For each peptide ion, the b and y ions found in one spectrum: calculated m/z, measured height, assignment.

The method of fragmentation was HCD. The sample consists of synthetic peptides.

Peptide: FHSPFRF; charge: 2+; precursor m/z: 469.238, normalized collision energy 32
285.135 = 74% "b2",
372.167 = 9% "b3",
386.698 = 29% "b6++",
395.703 = 25% "y6++",
566.309 = 49% "y4",
653.341 = 100% "y5",
790.399 = 4% "y6"

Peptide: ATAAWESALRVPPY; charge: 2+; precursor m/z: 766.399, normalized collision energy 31
173.092 = 4% "b2",
182.081 = 1% "y1",
244.129 = 9% "b3",
279.134 = 32% "y2",
315.166 = 14% "b4",
376.187 = 100% "y3",
475.255 = 4% "y4",
501.246 = 5% "b5",
529.275 = 4% "b10++",
627.336 = 1% "b12++",
630.288 = 3% "b6",
631.356 = 10% "y5",
744.440 = 8% "y6",
815.477 = 6% "y7",
902.509 = 22% "y8",
1031.552 = 24% "y9",
1057.542 = 18% "b10",
1156.611 = 25% "b11",
1217.631 = 18% "y10",
1288.668 = 5% "y11",
1359.706 = 2% "y12"

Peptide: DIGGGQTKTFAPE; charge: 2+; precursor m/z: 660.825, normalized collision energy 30
229.118 = 7% "b2",
245.113 = 100% "y2",
286.140 = 2% "b3",
316.150 = 6% "y3",
343.161 = 1% "b4",
400.183 = 1% "b5",
528.241 = 2% "b6",
629.289 = 4% "b7",
692.361 = 2% "y6",
757.384 = 1% "b8",
793.409 = 3% "y7",
858.432 = 4% "b9",
921.468 = 1% "y8",
978.489 = 1% "y9",
1005.500 = 5% "b10",
1035.510 = 1% "y10",
1076.537 = 17% "b11",
1092.532 = 7% "y11"

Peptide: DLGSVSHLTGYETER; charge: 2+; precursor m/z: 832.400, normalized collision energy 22
175.119 = 15% "y1",
373.172 = 11% "b4",
405.209 = 7% "y3",
472.240 = 6% "b5",
534.252 = 10% "y4",
553.267 = 11% "y9++",
559.272 = 11% "b6",
596.783 = 29% "y10++",
646.318 = 22% "y11++",
689.833 = 24% "y12++",
696.331 = 22% "b7",
718.344 = 65% "y13++",
754.337 = 21% "y6",
774.886 = 100% "y14++",
809.415 = 39% "b8",
855.384 = 69% "y7",
910.463 = 17% "b9",
967.484 = 7% "b10",
968.468 = 36% "y8",
1105.527 = 32% "y9",
1130.548 = 8% "b11",
1192.559 = 77% "y10",
1259.590 = 11% "b12",
1291.628 = 12% "y11"

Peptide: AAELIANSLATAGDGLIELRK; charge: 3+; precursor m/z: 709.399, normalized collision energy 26
143.081 = 16% "b2",
272.124 = 31% "b3",
385.208 = 33% "b4",
416.298 = 2% "y3",
498.292 = 10% "b5",
500.793 = 1% "y9++",
545.341 = 3% "y4",
569.329 = 3% "b6",
586.835 = 3% "y11++",
622.354 = 7% "y12++",
658.425 = 2% "y5",
678.896 = 7% "y13++",
722.412 = 13% "y14++",
779.433 = 31% "y15++",
814.952 = 100% "y16++",
828.530 = 6% "y7",
871.494 = 60% "y17++",
928.036 = 24% "y18++",
943.557 = 2% "y8",
992.557 = 10% "y19++",
1000.579 = 5% "y9",
1071.616 = 3% "y10",
1172.663 = 4% "y11",
1243.700 = 4% "y12"

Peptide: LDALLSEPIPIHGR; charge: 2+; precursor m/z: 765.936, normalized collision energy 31
175.119 = 3% "y1",
229.118 = 15% "b2",
232.140 = 8% "y2",
300.155 = 69% "b3",
369.199 = 8% "y3",
395.240 = 3% "y7++",
413.239 = 34% "b4",
503.277 = 1% "y9++",
526.324 = 6% "b5",
559.819 = 3% "y10++",
579.336 = 37% "y5",
613.356 = 3% "b6",
616.362 = 2% "y11++",
651.880 = 2% "y12++",
692.420 = 3% "y6",
709.394 = 2% "y13++",
742.398 = 3% "b7",
789.473 = 100% "y7",
839.451 = 2% "b8",
918.516 = 21% "y8",
1005.548 = 72% "y9",
1118.632 = 31% "y10",
1231.716 = 3% "y11",
1299.731 = 1% "b12",
1302.753 = 1% "y12"

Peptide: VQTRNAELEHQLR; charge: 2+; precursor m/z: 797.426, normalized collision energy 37
175.119 = 67% "y1",
228.134 = 33% "b2",
553.320 = 75% "y4",
589.799 = 33% "b10++",
653.829 = 58% "b11++",
682.363 = 25% "y5",
710.371 = 8% "b12++",
795.447 = 42% "y6",
799.406 = 50% "b7",
912.490 = 25% "b8",
924.490 = 8% "y7",
995.527 = 25% "y8",
1041.532 = 100% "b9",
1109.570 = 33% "y9",
1178.591 = 25% "b10"

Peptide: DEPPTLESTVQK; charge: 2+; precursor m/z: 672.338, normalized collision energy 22
245.077 = 3% "b2",
342.130 = 1% "b3",
550.303 = 100% "y10++",
691.362 = 1% "y6",
1002.547 = 5% "y9",
1099.599 = 3% "y10"